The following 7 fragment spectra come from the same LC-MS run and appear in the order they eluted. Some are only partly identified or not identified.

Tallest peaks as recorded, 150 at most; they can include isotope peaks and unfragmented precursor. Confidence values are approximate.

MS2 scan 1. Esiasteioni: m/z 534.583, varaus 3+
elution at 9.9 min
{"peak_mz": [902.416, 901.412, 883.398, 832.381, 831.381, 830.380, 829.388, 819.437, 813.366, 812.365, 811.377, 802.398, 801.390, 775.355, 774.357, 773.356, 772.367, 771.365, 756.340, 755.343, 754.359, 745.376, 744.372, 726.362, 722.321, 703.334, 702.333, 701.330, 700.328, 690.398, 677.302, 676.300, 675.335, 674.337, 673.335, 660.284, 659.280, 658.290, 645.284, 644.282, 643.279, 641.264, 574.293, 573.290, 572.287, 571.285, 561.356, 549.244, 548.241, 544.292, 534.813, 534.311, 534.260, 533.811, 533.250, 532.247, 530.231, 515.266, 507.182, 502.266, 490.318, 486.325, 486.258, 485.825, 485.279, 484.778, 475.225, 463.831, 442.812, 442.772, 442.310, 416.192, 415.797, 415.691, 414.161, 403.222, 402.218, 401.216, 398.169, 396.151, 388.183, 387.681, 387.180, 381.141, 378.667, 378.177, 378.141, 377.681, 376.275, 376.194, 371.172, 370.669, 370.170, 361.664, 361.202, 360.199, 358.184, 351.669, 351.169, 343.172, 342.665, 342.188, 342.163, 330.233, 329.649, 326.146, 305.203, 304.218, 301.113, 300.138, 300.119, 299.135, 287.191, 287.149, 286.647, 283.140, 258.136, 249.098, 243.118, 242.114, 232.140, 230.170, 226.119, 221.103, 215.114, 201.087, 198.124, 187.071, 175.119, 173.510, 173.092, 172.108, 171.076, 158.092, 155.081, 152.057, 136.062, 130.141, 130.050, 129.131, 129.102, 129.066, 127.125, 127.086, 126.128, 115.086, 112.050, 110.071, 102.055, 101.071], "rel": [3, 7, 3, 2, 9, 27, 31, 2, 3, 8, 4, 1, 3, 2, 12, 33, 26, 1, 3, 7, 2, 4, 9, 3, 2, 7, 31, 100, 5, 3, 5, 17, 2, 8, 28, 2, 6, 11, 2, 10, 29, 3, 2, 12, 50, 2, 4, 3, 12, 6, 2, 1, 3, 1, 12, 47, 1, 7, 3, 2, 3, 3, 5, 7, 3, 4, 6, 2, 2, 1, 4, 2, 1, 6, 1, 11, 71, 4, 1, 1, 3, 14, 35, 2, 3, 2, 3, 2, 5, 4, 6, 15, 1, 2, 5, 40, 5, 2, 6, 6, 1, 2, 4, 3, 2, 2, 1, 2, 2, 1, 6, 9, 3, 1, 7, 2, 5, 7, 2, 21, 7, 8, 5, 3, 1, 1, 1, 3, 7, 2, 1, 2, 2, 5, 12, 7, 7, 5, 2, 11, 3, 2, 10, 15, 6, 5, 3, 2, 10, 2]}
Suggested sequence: [TMT6plex]-GDP[Oxidation]GEAGP[Oxidation]QGDQGR (75%); else none of these (25%)
Assignments:
101.071 imm. Q
102.055 imm. E
126.128 tag reporter
127.125 tag reporter
129.066 internal AG
129.131 tag reporter
130.141 tag reporter
158.092 y1-17
171.076 internal P[Oxidation]G
173.092 internal EA-28
175.119 y1
187.071 internal GE
201.087 internal EA
215.114 y2-17
230.170 whole tag
232.140 y2
242.114 internal P[Oxidation]Q
243.118 internal P[Oxidation]Q iso1
287.191 b1
299.135 internal GP[Oxidation]Q
300.119 internal P[Oxidation]GE
300.138 internal GP[Oxidation]Q iso1
301.113 internal QGD
342.188 y3-18
343.172 y3-17
360.199 y3
361.202 y3 iso1
370.170 internal AGP[Oxidation]Q
378.177 y7-18^2+
378.667 y7-17^2+
387.180 y7^2+
387.681 y7^2+ iso1
388.183 y7^2+ iso2
402.218 b2
403.222 b2 iso1
414.161 internal P[Oxidation]QGD
415.691 y8^2+
416.192 y8^2+ iso1
475.225 y4
515.266 b3
532.247 y5
533.250 y5 iso1
544.292 a4
572.287 b4
573.290 b4 iso1
574.293 b4 iso2
643.279 y6-17
644.282 y6-17 iso1
645.284 y6-17 iso2
673.335 a5
674.337 a5 iso1
675.335 a5 iso2
701.330 b5
702.333 b5 iso1
703.334 b5 iso2
744.372 a6
745.376 a6 iso1
754.359 b6-18
755.343 y7-18
756.340 y7-18 iso1
772.367 b6
773.356 y7
774.357 y7 iso1
775.355 y7 iso2
801.390 a7
802.398 a7 iso1
811.377 b7-18
812.365 y8-18
813.366 y8-18 iso1
829.388 b7
830.380 y8
831.381 y8 iso1
832.381 y8 iso2
883.398 y9-18
901.412 y9
902.416 y9 iso1

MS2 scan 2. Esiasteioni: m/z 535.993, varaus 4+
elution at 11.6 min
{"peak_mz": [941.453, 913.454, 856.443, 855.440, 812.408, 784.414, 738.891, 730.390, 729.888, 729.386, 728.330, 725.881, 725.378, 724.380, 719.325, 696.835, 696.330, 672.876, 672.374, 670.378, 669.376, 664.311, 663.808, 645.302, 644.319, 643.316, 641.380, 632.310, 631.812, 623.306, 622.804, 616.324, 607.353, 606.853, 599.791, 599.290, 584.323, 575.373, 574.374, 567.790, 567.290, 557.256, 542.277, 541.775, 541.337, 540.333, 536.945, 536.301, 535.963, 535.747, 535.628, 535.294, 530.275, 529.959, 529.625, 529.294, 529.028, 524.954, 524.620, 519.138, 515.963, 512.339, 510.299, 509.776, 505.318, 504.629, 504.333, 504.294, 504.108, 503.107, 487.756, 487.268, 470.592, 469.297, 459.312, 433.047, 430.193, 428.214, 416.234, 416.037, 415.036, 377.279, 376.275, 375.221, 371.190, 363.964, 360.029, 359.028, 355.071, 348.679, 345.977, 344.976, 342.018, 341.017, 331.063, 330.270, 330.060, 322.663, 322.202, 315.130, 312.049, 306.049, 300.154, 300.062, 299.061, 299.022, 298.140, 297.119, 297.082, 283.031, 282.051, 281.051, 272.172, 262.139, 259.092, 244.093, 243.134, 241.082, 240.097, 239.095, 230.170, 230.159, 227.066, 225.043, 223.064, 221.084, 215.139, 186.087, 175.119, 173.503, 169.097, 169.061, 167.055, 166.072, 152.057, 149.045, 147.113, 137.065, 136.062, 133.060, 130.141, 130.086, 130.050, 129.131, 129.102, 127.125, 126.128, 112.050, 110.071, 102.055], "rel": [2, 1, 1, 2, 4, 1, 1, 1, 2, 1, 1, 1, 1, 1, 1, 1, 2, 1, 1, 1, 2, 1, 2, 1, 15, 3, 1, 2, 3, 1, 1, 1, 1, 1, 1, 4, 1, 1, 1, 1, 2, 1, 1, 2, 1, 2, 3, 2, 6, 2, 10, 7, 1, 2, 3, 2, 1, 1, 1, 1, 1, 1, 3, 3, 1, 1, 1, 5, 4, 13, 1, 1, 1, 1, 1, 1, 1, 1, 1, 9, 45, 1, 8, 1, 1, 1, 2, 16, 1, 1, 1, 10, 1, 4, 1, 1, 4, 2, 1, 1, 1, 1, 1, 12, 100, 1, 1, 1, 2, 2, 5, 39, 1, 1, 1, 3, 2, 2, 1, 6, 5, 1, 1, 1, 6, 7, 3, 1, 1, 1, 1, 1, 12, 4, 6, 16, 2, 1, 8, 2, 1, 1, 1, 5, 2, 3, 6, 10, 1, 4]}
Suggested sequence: LEGQEEEEDNRDSSM[Oxidation]K[TMT6plex] (80%); else none of these (20%)
Assignments:
102.055 imm. E
126.128 tag reporter
127.125 tag reporter
129.131 tag reporter
130.141 tag reporter
215.139 a2
230.170 whole tag
243.134 b2
300.154 b3
376.275 y1
377.279 y1 iso1
428.214 b4
459.312 y2-64
509.776 y7-64^2+
541.775 y7^2+
542.277 y7^2+ iso1
557.256 b5
567.290 y8-64^2+
567.790 y8-64^2+ iso1
599.290 y8^2+
599.791 y8^2+ iso1
631.812 y9-64^2+
632.310 y9-64^2+ iso1
663.808 y9^2+
664.311 y9^2+ iso1
696.330 y10-64^2+
696.835 y10-64^2+ iso1
719.325 y10-18^2+
728.330 y10^2+
812.408 y5

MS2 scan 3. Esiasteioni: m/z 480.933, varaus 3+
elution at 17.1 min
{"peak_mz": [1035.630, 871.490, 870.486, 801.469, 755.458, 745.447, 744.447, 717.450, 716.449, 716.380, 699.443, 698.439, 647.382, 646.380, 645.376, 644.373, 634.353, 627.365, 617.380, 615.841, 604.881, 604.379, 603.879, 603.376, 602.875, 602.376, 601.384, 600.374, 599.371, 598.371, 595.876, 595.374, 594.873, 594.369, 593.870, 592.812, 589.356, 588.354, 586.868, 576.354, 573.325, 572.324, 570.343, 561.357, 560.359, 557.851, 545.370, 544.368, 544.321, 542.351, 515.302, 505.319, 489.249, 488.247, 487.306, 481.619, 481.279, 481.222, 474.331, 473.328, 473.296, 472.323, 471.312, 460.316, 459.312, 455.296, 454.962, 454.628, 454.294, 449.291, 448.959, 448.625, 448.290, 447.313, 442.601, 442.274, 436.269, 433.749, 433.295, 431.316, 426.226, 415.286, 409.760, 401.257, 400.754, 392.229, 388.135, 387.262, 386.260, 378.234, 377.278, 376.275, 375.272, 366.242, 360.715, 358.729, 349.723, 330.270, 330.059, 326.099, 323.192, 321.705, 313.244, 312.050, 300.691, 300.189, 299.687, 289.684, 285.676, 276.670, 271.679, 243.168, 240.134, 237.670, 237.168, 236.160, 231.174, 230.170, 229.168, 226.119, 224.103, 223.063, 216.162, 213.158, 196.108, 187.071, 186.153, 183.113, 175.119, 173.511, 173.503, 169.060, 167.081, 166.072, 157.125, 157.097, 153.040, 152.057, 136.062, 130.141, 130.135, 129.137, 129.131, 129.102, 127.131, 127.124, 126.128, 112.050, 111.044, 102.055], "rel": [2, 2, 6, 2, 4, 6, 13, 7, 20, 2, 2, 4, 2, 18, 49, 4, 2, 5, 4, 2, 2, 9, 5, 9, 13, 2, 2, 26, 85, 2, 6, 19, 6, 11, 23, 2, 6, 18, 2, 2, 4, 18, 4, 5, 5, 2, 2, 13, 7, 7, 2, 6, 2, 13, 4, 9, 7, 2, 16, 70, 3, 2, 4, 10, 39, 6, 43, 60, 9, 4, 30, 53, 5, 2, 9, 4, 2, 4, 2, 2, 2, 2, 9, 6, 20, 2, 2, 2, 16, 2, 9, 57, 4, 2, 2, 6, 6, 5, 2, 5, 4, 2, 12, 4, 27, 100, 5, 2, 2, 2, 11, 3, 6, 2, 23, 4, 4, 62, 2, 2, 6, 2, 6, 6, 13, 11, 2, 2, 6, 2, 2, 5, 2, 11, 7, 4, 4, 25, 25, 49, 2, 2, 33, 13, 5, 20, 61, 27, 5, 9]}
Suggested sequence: no confident match

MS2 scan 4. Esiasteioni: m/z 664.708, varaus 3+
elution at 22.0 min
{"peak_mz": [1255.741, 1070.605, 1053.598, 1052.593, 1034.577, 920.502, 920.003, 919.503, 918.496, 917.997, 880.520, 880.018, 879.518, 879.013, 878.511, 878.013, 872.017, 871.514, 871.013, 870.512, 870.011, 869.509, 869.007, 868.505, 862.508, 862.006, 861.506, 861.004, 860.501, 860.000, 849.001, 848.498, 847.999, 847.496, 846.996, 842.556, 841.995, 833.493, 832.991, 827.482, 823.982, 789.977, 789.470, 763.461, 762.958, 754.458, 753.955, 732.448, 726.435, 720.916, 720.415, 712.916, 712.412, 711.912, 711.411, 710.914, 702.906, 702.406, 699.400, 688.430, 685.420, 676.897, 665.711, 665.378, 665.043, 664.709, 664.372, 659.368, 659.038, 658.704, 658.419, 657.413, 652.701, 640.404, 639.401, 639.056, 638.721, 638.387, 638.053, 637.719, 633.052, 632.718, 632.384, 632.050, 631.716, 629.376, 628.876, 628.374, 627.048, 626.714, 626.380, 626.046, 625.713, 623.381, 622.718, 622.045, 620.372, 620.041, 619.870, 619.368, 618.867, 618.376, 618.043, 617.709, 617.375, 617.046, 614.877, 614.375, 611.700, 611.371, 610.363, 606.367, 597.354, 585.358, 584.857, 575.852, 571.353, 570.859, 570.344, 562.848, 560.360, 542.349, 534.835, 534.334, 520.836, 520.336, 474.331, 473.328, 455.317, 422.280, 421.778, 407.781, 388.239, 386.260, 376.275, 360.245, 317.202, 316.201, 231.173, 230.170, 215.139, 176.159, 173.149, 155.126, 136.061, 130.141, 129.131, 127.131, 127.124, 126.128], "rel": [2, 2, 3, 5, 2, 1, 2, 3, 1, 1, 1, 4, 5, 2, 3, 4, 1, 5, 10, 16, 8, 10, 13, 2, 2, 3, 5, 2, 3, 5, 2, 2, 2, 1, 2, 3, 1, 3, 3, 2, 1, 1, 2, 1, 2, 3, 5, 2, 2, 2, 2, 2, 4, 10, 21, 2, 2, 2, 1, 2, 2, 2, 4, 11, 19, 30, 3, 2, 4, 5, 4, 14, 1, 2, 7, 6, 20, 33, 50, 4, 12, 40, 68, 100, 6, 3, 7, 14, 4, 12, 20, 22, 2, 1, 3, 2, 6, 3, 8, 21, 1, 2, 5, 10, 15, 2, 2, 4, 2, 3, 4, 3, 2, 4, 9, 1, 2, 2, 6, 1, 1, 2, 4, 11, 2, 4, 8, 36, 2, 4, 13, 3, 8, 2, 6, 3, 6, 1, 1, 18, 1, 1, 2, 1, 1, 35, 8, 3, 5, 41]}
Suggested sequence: [TMT6plex]-SAPK[TMT6plex]PQTS[Phospho]PSPK[TMT6plex] (90%); else [TMT6plex]-SAPK[TMT6plex]PQTSPS[Phospho]PK[TMT6plex] (5%)
The peaks do not settle the modification site.
Mods: a TMT 6/10/11-plex tag on the N-terminus, a TMT 6/10/11-plex tag on K4, phosphorylation on S8 and a TMT 6/10/11-plex tag on K12; Formula: C77[13C]12H150N18[15N]3O27P; From protein: Adenylyl cyclase-associated protein 1 (CAP1, Q01518); Order not fixed by the main ion series: P3-K4, P5-Q6
Assignments (top candidate):
126.128 tag reporter
127.124 tag reporter
127.131 tag reporter
129.131 tag reporter
130.141 tag reporter
230.170 whole tag
231.173 whole tag iso1
317.202 b1
360.245 a2
376.275 y1
388.239 b2
421.778 b4^2+
422.280 b4^2+ iso1
455.317 y2-18
473.328 y2
474.331 y2 iso1
534.334 b6^2+
534.835 b6^2+ iso1
542.349 y3-18
560.360 y3
575.852 b7-18^2+
584.857 b7^2+
585.358 b7^2+ iso1
619.368 b8-98^2+
619.870 b8-98^2+ iso1
620.372 b8-98^2+ iso2
632.050 prec-98^3+
632.384 prec-98^3+ iso1
632.718 prec-98^3+ iso2
633.052 prec-98^3+ iso3
639.401 y4-18
640.404 y4-18 iso1
657.413 y4
658.419 y4 iso1
658.704 prec-18^3+
659.038 prec-18^3+ iso1
659.368 prec-18^3+ iso2
664.709 prec^3+
665.043 prec^3+ iso1
665.378 prec^3+ iso2
665.711 prec^3+ iso3
711.411 b10-98^2+
711.912 b10-98^2+ iso1
712.412 b10-98^2+ iso2
712.916 b10-98^2+ iso3
726.435 y5-98
753.955 y10-98^2+
754.458 y10-98^2+ iso1
789.470 y11-98^2+
789.977 y11-98^2+ iso1
827.482 y6-98
842.556 b4
1052.593 y8-98
1053.598 y8-98 iso1

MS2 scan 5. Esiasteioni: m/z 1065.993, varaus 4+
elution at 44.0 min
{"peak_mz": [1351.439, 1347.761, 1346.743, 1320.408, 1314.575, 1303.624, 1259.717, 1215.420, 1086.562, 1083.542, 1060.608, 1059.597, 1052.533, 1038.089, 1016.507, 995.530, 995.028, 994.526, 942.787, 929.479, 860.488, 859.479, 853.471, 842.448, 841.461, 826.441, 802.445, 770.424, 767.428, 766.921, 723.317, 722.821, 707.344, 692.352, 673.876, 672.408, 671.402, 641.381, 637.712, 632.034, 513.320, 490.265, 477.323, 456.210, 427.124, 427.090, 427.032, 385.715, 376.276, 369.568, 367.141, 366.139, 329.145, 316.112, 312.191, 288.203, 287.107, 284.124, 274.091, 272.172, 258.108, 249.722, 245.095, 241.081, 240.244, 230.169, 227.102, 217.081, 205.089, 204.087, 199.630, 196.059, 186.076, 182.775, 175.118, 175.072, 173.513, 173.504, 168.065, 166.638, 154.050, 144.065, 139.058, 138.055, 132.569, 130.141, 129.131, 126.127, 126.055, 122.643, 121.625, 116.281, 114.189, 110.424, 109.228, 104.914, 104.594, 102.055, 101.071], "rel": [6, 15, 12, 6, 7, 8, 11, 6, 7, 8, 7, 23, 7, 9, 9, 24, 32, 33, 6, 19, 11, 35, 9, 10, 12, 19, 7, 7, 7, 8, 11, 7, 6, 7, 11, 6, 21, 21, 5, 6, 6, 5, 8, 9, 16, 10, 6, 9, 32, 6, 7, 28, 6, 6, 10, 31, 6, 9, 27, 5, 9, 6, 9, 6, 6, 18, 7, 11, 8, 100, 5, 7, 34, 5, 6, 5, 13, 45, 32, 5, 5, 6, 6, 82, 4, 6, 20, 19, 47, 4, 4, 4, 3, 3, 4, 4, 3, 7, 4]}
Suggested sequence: [TMT6plex]-SPVQEASSAT[Phospho]DTDTN[Deamidated]SQEDPADTASVSSLSLSTGHTK[TMT6plex] (50%); else [TMT6plex]-SPVQEASSAT[Phospho]DTDTNSQ[Deamidated]EDPADTASVSSLSLSTGHTK[TMT6plex] (15%); else [TMT6plex]-SPVQEASSATDTDTNS[Phospho]QEDPADTASVSSLSLSTGHTK[TMT6plex] as its M+1 isotope (10%); else none of these (25%)
Assignments (top candidate):
101.071 imm. Q
102.055 imm. E
126.127 tag reporter
129.131 tag reporter
130.141 tag reporter
230.169 whole tag
284.124 internal DPA
329.145 internal QEA
376.276 y1
427.124 internal SSAT[Phospho]
456.210 internal PADTA
477.323 y2
513.320 b3
641.381 b4
671.402 y4
672.408 y4 iso1
673.876 y11^2+
766.921 y13^2+
767.428 y13^2+ iso1
770.424 b5
802.445 y14^2+
841.461 b6
842.448 y6-17
859.479 y6
860.488 y6 iso1
994.526 y18^2+
995.028 y18^2+ iso1
995.530 y18^2+ iso2
1059.597 y8
1060.608 y8 iso1
1086.562 b9
1259.717 y10
1346.743 y11

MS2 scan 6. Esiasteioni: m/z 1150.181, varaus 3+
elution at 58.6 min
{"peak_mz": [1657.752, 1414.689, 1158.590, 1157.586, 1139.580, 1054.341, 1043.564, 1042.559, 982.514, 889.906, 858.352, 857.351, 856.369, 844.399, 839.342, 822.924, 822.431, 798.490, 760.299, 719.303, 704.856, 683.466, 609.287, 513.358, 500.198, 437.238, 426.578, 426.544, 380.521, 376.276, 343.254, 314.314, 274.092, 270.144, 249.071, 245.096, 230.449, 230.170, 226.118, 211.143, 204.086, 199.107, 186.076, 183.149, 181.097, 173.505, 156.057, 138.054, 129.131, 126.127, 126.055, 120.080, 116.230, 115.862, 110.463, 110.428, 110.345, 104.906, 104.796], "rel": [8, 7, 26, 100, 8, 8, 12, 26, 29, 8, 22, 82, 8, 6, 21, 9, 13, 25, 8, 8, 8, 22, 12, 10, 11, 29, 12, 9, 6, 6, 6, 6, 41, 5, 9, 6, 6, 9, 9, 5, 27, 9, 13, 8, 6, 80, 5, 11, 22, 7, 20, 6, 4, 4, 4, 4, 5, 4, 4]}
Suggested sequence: [TMT6plex]-LGLGIDEDDPTADDTSAAVTEEM[Oxidation]PPLEGDDD (70%); else [TMT6plex]-LGLGIDEDDP[Oxidation]TADDTSAAVTEEMPPLEGDDD (20%)
The peaks do not settle the modification site.
From protein: Heat shock protein HSP 90-alpha (HSP90AA1, P07900)
Assignments (top candidate):
126.127 tag reporter
129.131 tag reporter
181.097 internal PT-18
183.149 internal PL-28
199.107 internal PT
211.143 internal PL
230.170 whole tag
245.096 internal M[Oxidation]P
249.071 y2
270.144 internal PTA
343.254 b1
437.238 internal PPLE
500.198 internal PTADD
513.358 b3
609.287 internal PPLEGD
683.466 b5
760.299 y7
798.490 b6
839.342 y8-18
857.351 y8
858.352 y8 iso1
1042.559 b8
1043.564 b8 iso1
1139.580 b9-18
1157.586 b9
1158.590 b9 iso1

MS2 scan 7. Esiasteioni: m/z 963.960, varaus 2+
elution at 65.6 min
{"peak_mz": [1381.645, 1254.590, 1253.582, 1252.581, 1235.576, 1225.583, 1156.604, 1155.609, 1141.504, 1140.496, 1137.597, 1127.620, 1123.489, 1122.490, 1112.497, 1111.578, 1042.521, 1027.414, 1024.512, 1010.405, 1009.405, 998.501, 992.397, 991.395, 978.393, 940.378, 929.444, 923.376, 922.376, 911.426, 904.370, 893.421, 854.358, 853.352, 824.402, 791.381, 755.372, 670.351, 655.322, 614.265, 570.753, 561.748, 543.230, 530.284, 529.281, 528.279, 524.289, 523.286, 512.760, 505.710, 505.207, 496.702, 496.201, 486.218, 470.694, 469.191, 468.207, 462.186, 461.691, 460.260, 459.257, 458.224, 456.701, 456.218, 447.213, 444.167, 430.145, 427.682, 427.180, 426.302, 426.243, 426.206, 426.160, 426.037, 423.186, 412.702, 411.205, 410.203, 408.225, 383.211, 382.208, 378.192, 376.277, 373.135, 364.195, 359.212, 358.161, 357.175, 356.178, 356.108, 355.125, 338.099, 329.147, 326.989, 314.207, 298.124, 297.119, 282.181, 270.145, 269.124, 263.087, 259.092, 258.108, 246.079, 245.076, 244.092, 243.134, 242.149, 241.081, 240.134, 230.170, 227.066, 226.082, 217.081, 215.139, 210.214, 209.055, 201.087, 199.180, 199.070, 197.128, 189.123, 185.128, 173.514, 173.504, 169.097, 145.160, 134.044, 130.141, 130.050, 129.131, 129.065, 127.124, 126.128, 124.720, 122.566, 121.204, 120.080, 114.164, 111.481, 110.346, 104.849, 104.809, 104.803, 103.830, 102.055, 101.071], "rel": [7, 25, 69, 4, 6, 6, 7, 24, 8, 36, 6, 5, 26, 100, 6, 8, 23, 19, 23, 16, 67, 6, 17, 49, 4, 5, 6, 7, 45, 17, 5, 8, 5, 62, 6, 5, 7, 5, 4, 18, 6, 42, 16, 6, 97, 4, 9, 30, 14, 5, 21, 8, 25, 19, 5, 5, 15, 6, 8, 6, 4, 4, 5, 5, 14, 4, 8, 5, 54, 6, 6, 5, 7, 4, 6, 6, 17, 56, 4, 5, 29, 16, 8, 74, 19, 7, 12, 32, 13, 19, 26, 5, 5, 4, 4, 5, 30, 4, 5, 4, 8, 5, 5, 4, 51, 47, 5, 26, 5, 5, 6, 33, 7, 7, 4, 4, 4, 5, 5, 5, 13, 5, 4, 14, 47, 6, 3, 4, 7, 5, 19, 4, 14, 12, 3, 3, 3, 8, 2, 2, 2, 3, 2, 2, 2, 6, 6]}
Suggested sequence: [TMT6plex]-ETS[Phospho]PESSLIQDEIAV (98%)
Mods: a TMT 6/10/11-plex tag on the N-terminus and phosphorylation on S3; Formula: C76[13C]4H133N17[15N]O34P; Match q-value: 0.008; From protein: Microtubule-associated protein 2 (MAP2, P11137); Order not fixed by the main ion series: S3-E5, D11-I13, A14-V15
Assignments:
101.071 imm. Q
102.055 imm. E
126.128 tag reporter
127.124 tag reporter
129.131 tag reporter
130.141 tag reporter
189.123 y2
230.170 whole tag
314.207 internal SLI
355.125 internal QDE-18
357.175 internal IQD
358.161 internal DEI
359.212 b1
373.135 internal QDE
460.260 b2
486.218 internal IQDE
529.281 b3-98
530.284 b3-98 iso1
755.372 b5-98
853.352 b5
854.358 b5 iso1
922.376 b6-18
923.376 b6-18 iso1
929.444 b7-98
940.378 b6
1009.405 b7-18
1010.405 b7-18 iso1
1027.414 b7
1042.521 b8-98
1112.497 a8
1122.490 b8-18
1123.489 b8-18 iso1
1140.496 b8
1141.504 b8 iso1
1155.609 b9-98
1156.604 b9-98 iso1
1225.583 a9
1235.576 b9-18
1253.582 b9
1254.590 b9 iso1
1381.645 b10

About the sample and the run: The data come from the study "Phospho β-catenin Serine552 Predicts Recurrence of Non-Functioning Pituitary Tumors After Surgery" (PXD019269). The biological source of the sample is Homo sapiens. Phosphoproteomic comparison of non-functioning pituitary neuroendocrine tumours grouped as non-invasive/non-recurrent, invasive and recurrent, aiming to find phosphorylation markers of recurrence after surgery. Tumour lysates were pooled per subgroup, TMT 4-plex labelled, combined, fractionated into 12 fractions and each fraction run in duplicate. Experimental condition: material: pituitary tumour tissue; clinical group: non-functioning pituitary tumour; extract: TiO2 phosphopeptide enrichment; tmt channels: non-invasive/non-recurrent (126), invasive (127, 129), recurrent (130); fraction: bRPLC fraction 10. enzyme=trypsin. Data were collected with HCD fragmentation on LTQ Orbitrap.